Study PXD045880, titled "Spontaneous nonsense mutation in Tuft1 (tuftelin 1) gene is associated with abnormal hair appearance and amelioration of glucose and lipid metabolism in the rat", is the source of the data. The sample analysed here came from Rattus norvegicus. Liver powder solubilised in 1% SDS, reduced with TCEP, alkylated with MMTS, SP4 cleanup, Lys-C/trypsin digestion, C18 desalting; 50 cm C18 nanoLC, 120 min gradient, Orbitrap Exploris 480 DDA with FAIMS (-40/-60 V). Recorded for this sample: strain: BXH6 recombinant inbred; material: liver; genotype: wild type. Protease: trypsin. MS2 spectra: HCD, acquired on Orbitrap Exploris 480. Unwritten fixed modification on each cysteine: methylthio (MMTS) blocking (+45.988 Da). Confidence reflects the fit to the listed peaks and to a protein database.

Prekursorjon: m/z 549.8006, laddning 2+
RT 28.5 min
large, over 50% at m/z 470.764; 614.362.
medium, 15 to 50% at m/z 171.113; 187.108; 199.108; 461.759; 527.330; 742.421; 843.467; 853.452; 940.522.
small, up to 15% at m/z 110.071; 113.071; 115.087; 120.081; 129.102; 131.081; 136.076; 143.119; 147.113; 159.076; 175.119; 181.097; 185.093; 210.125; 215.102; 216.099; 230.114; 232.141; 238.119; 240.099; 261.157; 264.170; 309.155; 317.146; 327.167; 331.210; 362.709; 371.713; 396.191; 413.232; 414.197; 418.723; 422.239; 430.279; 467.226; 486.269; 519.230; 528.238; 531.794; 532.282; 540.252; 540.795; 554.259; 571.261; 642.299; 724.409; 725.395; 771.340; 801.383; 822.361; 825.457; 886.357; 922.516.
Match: GTPTQSPVVGR
P(correct): 99%
Could also be: n/a
Mods: none | Formula: C46H79N15O16 | Calculated mass: 1097.5829 Da | Matched intensity: 81% | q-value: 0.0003
Marked peaks:
ion	m/z
a_2	131.08
b_2	159.08
internal-TP-CO	171.11
y_1	175.12
internal-TP-H2O	181.10
internal-SP	185.09
internal-TP	199.11
internal-QS	216.10
internal-TQ	230.11
y_2	232.14
b_3-H2O	238.12
y_5(2+)	264.17
internal-PTQ-H2O	309.16
internal-TQS	317.15
internal-PTQ	327.17
y_3	331.21
y_7-H2O(2+)	362.71
y_7(2+)	371.71
y_8-H2O(2+)	413.23
internal-PTQS	414.20
y_8(2+)	422.24
y_4	430.28
y_9-H2O(2+)	461.76
b_5-H2O	467.23
y_9(2+)	470.76
y_5	527.33
precursor-H2O(2+)	540.80
b_6-H2O	554.26
y_6	614.36
y_7-H2O	724.41
y_7-NH3	725.40
y_7	742.42
y_8-H2O	825.46
y_8	843.47
y_9-H2O	922.52
y_9	940.52